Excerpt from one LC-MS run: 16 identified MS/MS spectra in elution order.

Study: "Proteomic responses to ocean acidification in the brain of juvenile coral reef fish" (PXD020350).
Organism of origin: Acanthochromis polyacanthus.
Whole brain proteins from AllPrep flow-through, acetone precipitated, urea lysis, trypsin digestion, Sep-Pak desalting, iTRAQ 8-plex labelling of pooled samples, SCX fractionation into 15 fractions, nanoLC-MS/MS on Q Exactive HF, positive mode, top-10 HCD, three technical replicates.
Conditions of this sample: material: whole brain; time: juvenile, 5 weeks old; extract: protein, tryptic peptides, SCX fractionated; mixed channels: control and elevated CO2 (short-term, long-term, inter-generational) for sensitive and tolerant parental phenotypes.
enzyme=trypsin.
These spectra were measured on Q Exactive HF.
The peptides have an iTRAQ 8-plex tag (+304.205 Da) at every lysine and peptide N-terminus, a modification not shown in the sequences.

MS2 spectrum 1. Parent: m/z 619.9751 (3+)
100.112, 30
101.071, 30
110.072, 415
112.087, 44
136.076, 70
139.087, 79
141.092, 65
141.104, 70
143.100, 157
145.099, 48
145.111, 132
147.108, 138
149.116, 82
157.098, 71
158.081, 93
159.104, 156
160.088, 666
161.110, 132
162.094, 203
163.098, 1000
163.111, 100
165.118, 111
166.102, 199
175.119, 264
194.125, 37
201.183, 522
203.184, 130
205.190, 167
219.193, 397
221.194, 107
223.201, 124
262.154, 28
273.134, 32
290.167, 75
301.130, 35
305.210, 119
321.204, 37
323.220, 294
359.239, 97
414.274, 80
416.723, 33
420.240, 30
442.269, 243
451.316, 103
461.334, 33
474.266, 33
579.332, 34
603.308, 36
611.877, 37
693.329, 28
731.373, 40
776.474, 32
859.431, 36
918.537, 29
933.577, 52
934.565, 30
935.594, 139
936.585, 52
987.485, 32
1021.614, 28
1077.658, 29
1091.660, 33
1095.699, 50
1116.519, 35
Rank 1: HHYEQQQEDLAR, probability 0.99
Observed mass: 1856.903 Da
Identified fragments: immonium H 110.072 | y_1 175.119 | b_1 442.269 | tag ion 305.210 | y_3 359.239 | a_1 414.274 | b_2++ 290.167 | immonium Y 136.076 | immonium R-NH3 112.087 | y_6 731.373 | y_5 603.308 | y_7 859.431 | y_9 1116.519 | b_2 579.332 | y_4 474.266 | y_8 987.485 | immonium Q 101.071

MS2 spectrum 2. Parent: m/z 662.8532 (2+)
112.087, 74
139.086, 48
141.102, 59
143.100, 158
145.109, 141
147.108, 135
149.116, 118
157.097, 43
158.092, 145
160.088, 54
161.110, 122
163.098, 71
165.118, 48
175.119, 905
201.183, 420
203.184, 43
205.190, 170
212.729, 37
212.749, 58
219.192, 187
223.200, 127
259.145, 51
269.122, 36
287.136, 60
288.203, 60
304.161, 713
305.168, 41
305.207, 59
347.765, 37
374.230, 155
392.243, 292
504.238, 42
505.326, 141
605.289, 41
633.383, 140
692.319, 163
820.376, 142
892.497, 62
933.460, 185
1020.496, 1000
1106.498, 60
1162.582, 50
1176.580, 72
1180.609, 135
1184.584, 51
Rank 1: SLQSTAEER, probability 0.99
Organism: Acanthochromis polyacanthus
Observed mass: 1323.692 Da
Identified fragments: y_1 175.119 | y_2 304.161 | b_1 392.243 | y_8 933.460 | y_6 692.319 | y_1-NH3 158.092 | y_7 820.376 | b_2 505.326 | b_3 633.383 | immonium R-NH3 112.087 | b_6 892.497 | y_2-NH3 287.136 | y_4 504.238 | y_5 605.289

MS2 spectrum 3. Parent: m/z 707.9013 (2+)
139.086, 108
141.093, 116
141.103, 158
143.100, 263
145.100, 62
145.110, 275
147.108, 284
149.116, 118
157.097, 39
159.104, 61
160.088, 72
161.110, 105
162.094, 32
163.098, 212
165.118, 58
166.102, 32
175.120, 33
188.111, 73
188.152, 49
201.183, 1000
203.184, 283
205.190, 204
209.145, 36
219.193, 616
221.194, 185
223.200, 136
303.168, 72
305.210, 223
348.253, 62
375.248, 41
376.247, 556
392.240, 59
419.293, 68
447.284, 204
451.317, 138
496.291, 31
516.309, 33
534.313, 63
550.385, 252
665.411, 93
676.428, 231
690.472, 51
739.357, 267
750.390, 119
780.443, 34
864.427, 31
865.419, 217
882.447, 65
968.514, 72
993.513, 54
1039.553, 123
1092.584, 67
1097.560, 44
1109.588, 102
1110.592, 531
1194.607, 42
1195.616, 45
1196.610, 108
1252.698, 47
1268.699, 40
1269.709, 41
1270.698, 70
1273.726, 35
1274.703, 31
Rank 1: AASTDDKV, probability 0.99
Organism: Acanthochromis polyacanthus
Observed mass: 1413.788 Da
Identified fragments: b_1 376.247 | y_2 550.385 | tag ion 305.210 | b_6 865.419 | b_2 447.284 | y_7 1039.553 | b_5 750.390 | y_3 665.411 | y_6 968.514 | a_2 419.293 | b_3 534.313 | a_1 348.253 | y_4 780.443 | b_3-H2O 516.309

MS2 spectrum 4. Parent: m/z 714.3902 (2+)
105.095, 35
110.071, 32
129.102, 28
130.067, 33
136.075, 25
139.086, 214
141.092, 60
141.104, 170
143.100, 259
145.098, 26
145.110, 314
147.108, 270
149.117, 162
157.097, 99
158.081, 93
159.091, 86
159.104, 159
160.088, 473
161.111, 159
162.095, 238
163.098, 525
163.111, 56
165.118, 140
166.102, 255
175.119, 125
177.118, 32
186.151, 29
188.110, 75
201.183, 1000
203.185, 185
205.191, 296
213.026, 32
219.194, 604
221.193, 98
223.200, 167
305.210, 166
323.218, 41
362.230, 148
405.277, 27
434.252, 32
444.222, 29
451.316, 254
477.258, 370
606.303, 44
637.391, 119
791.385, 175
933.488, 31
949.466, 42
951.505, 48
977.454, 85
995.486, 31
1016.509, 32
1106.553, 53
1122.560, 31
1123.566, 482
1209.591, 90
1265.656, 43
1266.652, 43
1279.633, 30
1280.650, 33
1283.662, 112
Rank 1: GDEGQWK, probability 0.90
Organism: Acanthochromis polyacanthus
Observed mass: 1426.766 Da
Identified fragments: b_2 477.258 | y_1 451.316 | b_5 791.385 | tag ion 305.210 | b_1 362.230 | y_2 637.391 | immonium W 159.091 | b_6 977.454 | y_5 951.505 | b_3 606.303 | a_6 949.466 | y_5-H2O 933.488

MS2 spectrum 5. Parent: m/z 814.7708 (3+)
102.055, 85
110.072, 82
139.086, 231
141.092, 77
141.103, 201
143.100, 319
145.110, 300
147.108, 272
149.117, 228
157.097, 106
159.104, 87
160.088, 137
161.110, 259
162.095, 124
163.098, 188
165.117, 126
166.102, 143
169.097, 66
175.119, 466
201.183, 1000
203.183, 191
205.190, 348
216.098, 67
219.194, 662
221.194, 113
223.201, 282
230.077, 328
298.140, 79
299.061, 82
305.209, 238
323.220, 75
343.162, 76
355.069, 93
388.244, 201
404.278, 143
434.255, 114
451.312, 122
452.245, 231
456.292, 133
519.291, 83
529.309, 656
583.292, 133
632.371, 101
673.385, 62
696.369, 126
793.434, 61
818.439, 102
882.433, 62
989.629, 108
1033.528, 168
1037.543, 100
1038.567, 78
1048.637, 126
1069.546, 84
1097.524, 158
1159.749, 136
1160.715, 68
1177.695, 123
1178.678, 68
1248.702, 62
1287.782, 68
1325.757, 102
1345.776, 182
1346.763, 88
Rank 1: M(ox)MLGETNPAESKPGSIR, probability 0.95
Observed mass: 2441.291 Da
Identified fragments: y_5 529.309 | y_1 175.119 | tag ion 305.209 | b_1 452.245 | y_10 1345.776 | b_7-CH4SO 1033.528 | b_7 1097.524 | b_2 583.292 | b_3 696.369 | y_7 1048.637 | y_8 1177.695 | b_5-CH4SO 818.439 | b_3-CH4SO 632.371 | immonium E 102.055 | b_15-NH3++ 1069.546 | b_2-CH4SO 519.291 | internal PAE 298.140 | y_10++ 673.385 | y_9 1248.702 | b_5 882.433 | precursor-CH4SO+++ 793.434

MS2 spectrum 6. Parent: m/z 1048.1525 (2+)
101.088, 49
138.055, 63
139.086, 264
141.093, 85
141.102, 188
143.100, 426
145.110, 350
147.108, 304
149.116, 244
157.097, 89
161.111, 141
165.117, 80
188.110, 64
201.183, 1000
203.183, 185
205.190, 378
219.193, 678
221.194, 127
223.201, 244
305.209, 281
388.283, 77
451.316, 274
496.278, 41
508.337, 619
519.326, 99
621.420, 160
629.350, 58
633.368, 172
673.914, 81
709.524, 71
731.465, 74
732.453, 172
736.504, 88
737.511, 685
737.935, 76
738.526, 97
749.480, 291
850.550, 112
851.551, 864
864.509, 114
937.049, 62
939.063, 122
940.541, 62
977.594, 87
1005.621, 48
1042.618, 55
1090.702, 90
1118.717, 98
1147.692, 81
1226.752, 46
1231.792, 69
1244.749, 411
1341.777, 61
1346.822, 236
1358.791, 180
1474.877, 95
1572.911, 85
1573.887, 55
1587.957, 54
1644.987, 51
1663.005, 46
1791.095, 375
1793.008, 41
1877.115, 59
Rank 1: KNPGLLDQIGK, probability 0.99
Organism: Acanthochromis polyacanthus
Observed mass: 2094.290 Da
Identified fragments: b_2 851.551 | b_1 737.511 | y_2 508.337 | y_9 1244.749 | y_4 749.480 | tag ion 305.209 | y_1 451.316 | b_7 1346.822 | y_10 1358.791 | y_4-NH3 732.453 | y_3 621.420 | y_5 864.509 | b_5 1118.717 | b_8 1474.877 | y_6 977.594 | y_8 1147.692 | b_7++ 673.914 | b_8++ 737.935 | y_4-H2O 731.465 | a_1 709.524 | b_6 1231.792 | y_10-NH3 1341.777 | b_9 1587.957 | b_10 1644.987 | b_4 1005.621 | internal PGLLD 496.278

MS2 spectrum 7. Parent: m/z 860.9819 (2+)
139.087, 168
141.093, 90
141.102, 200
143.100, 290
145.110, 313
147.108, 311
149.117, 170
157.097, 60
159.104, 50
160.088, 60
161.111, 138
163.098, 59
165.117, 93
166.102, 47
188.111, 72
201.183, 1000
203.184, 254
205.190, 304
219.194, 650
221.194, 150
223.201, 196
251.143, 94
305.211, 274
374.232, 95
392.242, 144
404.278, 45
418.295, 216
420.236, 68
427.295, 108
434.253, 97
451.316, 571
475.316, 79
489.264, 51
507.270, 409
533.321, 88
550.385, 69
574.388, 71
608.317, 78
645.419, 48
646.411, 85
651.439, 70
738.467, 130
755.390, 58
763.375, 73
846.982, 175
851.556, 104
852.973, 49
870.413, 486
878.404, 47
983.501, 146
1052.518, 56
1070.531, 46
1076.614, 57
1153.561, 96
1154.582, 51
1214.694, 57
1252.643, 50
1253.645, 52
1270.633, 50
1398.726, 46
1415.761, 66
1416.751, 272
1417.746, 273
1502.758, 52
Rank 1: SDTFDISTVK, probability 0.99
Organism: Acanthochromis polyacanthus
Observed mass: 1719.949 Da
Identified fragments: y_1 451.316 | b_5 870.413 | b_2 507.270 | tag ion 305.211 | b_6 983.501 | b_1 392.242 | y_4 738.467 | y_5 851.556 | b_8-H2O 1153.561 | b_3 608.317 | y_3 651.439 | y_2 550.385 | b_4 755.390 | y_8 1214.694 | b_7-H2O 1052.518 | b_9-H2O isotope 1253.645 | b_2-H2O 489.264 | b_9-H2O 1252.643 | b_9 1270.633 | b_7 1070.531

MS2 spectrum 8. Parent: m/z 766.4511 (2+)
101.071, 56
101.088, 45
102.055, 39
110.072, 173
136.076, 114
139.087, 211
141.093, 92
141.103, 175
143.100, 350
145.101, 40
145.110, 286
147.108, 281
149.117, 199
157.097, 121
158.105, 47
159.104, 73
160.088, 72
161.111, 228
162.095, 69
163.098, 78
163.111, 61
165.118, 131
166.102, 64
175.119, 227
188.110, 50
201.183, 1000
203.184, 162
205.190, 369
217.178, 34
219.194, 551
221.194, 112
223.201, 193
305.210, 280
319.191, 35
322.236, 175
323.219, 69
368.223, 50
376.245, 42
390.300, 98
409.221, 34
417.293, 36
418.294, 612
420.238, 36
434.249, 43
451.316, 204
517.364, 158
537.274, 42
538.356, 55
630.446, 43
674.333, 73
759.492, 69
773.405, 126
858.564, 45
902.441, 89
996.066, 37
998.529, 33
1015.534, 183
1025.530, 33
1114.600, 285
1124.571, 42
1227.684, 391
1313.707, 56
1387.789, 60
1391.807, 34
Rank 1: LVLEVHQFSR, probability 0.99
Organism: Acanthochromis polyacanthus
Observed mass: 1530.888 Da
Identified fragments: b_1 418.294 | y_9 1114.600 | tag ion 305.210 | y_1 175.119 | y_8 1015.534 | immonium H 110.072 | b_2 517.364 | y_6 773.405 | a_1 390.300 | y_7 902.441 | y_5 674.333 | b_4 759.492 | immonium Q 101.071 | b_5 858.564 | b_3 630.446 | y_4 537.274 | immonium E 102.055 | y_3 409.221

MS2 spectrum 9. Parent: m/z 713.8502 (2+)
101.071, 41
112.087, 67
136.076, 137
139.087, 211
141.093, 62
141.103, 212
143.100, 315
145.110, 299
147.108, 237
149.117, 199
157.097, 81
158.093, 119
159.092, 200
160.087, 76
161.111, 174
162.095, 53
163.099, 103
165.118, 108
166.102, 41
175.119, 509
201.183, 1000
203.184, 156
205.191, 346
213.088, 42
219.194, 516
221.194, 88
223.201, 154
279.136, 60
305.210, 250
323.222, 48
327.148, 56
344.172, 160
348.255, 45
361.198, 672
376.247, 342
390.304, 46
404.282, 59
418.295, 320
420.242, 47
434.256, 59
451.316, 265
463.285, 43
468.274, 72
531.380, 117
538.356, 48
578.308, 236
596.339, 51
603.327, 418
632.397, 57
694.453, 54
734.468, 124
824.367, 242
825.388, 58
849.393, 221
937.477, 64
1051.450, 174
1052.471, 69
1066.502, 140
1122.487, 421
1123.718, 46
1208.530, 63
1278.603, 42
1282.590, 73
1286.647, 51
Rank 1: ASDMDLEWR, probability 0.99
Observed mass: 1425.686 Da
Identified fragments: y_2 361.198 | y_1 175.119 | y_4 603.327 | b_1 376.247 | tag ion 305.210 | b_3 578.308 | y_6 849.393 | immonium W 159.092 | y_8 1051.450 | y_2-NH3 344.172 | b_7 1066.502 | y_1-NH3 158.093 | immonium R-NH3 112.087 | a_1 348.255 | b_2 463.285

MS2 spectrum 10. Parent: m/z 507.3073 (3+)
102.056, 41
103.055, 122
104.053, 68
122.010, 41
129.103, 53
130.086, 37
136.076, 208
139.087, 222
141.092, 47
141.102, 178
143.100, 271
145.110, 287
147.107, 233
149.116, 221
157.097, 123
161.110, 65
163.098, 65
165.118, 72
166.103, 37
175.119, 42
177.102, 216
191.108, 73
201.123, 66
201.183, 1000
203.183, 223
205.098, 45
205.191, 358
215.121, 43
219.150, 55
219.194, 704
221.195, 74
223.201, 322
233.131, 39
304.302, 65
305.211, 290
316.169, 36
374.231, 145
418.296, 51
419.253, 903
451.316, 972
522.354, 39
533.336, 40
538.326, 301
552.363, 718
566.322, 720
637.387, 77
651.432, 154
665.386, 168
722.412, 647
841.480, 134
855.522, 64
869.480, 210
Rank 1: NFVGFVTK, probability 0.99
Organism: Acanthochromis polyacanthus
Observed mass: 1518.900 Da
Identified fragments: y_1 451.316 | b_1 419.253 | b_2 566.322 | y_2 552.363 | b_4 722.412 | a_2 538.326 | tag ion 305.211 | internal GF-CO 177.102 | b_5 869.480 | b_3 665.386 | y_3 651.432 | a_5 841.480 | internal VG 157.097 | internal VT 201.123 | y_5 855.522 | internal VG-CO 129.103 | internal GF 205.098

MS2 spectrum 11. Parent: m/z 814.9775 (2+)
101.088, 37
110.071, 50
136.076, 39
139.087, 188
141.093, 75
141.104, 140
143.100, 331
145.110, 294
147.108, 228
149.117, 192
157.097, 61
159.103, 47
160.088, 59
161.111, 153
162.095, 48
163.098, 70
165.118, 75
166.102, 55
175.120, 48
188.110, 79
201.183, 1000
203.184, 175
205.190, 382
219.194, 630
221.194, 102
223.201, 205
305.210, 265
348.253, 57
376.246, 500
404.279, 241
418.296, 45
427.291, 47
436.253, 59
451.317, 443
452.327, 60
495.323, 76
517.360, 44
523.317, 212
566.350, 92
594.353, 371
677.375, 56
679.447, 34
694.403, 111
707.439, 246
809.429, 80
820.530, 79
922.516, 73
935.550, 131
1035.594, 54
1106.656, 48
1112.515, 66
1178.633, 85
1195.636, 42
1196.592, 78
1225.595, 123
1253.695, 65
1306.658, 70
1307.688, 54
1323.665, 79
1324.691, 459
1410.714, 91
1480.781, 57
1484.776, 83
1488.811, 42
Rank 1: AFAIIDQDK, probability 0.99
Organism: Acanthochromis polyacanthus
Observed mass: 1627.940 Da
Identified fragments: b_1 376.246 | y_1 451.317 | b_3 594.353 | tag ion 305.210 | b_4 707.439 | b_2 523.317 | b_6 935.550 | y_3 694.403 | y_2 566.350 | b_8 1178.633 | y_4 809.429 | b_5 820.530 | a_2 495.323 | y_5 922.516 | y_8 1253.695 | a_1 348.253 | y_3-NH3 677.375 | y_6 1035.594 | a_4 679.447

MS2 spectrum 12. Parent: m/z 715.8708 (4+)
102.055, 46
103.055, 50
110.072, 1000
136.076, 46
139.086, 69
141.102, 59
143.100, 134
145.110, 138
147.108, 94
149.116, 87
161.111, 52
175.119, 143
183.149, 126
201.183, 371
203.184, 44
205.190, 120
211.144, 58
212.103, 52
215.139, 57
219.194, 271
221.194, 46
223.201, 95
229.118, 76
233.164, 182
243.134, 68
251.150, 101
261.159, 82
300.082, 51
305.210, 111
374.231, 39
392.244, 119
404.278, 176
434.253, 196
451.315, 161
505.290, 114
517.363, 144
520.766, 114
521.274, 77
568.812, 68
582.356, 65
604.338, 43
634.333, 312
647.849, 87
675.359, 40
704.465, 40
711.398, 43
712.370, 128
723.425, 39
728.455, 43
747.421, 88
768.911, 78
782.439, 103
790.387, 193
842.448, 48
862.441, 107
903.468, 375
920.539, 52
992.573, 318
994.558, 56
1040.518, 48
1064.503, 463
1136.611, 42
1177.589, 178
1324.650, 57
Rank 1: EAELDSDLFIESASEESPKR, probability 0.99
Organism: Acanthochromis polyacanthus
Observed mass: 2859.454 Da
Identified fragments: b_7 1064.503 | b_3 634.333 | b_1 434.253 | b_8 1177.589 | y_1 175.119 | y_10++ 712.370 | b_2 505.290 | tag ion 305.210 | b_5 862.441 | b_4 747.421 | y_9++ 647.849 | y_11++ 768.911 | y_7++ 568.812 | b_9 1324.650 | y_5 920.539 | y_12++ 842.448 | immonium E 102.055 | y_8++ 604.338 | y_7 1136.611 | y_3 704.465
Likely interfering peptide: SPADDLHLPIAEMK [z=3] - y_1 451.315 | y_2 582.356 | b_4 675.359 | y_3 711.398 | y_4 782.439 | b_5 790.387 | b_6 903.468 | y_6 992.573

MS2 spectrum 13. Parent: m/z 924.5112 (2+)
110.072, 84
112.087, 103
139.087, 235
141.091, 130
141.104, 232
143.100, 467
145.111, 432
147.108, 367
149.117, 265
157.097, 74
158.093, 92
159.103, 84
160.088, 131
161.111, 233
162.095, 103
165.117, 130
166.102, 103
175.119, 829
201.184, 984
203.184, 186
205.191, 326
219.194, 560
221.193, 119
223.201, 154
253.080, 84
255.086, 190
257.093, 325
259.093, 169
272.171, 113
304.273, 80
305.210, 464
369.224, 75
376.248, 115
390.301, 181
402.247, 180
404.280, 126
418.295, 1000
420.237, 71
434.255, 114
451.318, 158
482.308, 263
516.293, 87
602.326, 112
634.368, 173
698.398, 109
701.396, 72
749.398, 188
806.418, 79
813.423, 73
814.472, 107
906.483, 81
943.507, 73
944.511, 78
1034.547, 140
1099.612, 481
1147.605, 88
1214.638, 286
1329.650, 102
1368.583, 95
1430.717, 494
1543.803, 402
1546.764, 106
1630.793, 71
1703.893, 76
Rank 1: ITDDGVELVAENLR, probability 0.90
Organism: Acanthochromis polyacanthus
Observed mass: 1847.008 Da
Identified fragments: b_1 418.295 | y_1 175.119 | y_13 1430.717 | y_10 1099.612 | tag ion 305.210 | b_12-NH3 1543.803 | y_11 1214.638 | b_4 749.398 | a_1 390.301 | y_3 402.247 | b_3 634.368 | b_7 1034.547 | y_5 602.326 | y_7 814.472 | immonium R-NH3 112.087 | y_12 1329.650 | y_1-NH3 158.093 | b_8 1147.605 | b_5 806.418 | y_8 isotope 944.511 | y_8 943.507 | y_6 701.396

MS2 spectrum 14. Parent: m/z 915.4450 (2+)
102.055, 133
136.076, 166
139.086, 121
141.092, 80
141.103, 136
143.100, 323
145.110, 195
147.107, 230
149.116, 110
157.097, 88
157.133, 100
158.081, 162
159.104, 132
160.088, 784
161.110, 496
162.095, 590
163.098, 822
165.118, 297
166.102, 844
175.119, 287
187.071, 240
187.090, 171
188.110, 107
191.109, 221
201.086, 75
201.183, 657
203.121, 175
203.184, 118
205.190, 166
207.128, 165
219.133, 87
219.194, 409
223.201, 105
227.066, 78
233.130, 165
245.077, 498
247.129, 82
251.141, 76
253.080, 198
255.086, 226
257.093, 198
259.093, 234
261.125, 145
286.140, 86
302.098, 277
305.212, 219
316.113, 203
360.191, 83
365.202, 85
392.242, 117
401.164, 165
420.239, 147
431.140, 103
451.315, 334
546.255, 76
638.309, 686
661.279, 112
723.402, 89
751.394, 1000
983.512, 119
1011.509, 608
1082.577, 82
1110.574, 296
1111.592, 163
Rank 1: SMDLPYVGEDEALS, probability 0.90
Observed mass: 1828.875 Da
Identified fragments: b_4 751.394 | b_3 638.309 | b_6 1011.509 | b_7 1110.574 | tag ion 305.212 | immonium Y 136.076 | immonium E 102.055 | a_6 983.512 | b_1 392.242 | a_4 723.402 | y_2 219.133 | a_7 1082.577

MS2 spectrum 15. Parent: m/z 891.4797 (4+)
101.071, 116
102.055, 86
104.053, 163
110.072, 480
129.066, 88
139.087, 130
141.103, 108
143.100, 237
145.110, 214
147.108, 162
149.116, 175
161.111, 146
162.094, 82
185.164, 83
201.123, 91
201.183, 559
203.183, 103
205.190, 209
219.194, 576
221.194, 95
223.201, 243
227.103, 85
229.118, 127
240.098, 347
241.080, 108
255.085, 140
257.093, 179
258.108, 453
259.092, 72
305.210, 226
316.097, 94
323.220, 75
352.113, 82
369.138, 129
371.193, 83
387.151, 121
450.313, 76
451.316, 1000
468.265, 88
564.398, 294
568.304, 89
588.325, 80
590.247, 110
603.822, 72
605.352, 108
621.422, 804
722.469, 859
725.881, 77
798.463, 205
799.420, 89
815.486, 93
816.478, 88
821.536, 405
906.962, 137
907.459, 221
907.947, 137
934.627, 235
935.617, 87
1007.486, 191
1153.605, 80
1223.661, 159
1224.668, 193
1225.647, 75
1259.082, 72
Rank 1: QTAPIHAEAPEFTDMSVEQEILVTGIK, probability 0.90
Organism: Acanthochromis polyacanthus
Observed mass: 3561.890 Da
Identified fragments: y_1 451.316 | y_4 722.469 | y_3 621.422 | immonium H 110.072 | internal EQ 258.108 | y_5 821.536 | internal EQ-H2O 240.098 | y_2 564.398 | y_6 934.627 | tag ion 305.210 | b_14++ isotope 907.459 | b_5-NH3 798.463 | b_9 isotope 1224.668 | immonium M 104.053 | b_9 1223.661 | b_14++ 906.962 | internal EQE-H2O 369.138 | internal VE 229.118 | internal EQE 387.151 | immonium Q 101.071 | internal PEFTD 590.247 | b_3 605.352 | b_5 815.486 | internal VT 201.123 | b_8-NH3++ 568.304 | b_6-NH3++ 468.265 | immonium E 102.055 | internal PE 227.103 | internal QEI 371.193 | b_3-NH3 588.325 | b_9-NH3++ 603.822

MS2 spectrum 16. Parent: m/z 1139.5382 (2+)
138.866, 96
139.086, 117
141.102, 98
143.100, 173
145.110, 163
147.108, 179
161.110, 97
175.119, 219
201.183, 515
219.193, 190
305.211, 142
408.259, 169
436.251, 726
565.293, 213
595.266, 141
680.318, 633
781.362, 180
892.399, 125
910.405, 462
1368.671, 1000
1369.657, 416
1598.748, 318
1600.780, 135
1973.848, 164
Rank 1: MEDTEPYSAELLSAMMR, probability 0.90
Observed mass: 2277.062 Da
Identified fragments: b_1 436.251 | b_3 680.318 | b_5 910.405 | y_14 1598.748 | y_1 175.119 | b_2 565.293 | b_4 781.362 | a_1 408.259 | tag ion 305.211 | y_5 595.266 | b_5-H2O 892.399